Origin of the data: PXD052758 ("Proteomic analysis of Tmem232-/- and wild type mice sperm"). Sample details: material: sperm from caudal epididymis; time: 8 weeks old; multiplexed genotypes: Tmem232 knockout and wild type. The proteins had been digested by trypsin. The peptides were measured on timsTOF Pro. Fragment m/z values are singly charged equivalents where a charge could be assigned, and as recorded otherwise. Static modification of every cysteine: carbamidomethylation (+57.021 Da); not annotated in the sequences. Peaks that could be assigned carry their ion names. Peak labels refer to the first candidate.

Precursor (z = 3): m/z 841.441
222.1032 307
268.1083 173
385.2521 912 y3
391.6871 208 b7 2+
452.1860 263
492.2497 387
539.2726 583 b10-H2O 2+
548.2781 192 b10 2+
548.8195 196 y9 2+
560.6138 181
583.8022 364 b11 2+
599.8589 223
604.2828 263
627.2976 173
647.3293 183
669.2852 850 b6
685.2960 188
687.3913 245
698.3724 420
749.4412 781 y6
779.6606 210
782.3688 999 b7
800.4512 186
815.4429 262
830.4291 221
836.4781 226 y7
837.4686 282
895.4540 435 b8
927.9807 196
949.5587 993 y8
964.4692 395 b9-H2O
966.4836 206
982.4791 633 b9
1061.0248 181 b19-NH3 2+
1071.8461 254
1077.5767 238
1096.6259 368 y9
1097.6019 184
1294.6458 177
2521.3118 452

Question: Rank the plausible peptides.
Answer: HETTAELISIAEMFLSNHIPLR, 99%

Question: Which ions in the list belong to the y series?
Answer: y3, y6, y7, y8 and y9.

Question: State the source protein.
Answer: UDP-glucose:glycoprotein glucosyltransferase 1 (Uggt1, Q6P5E4), residues 507 to 528.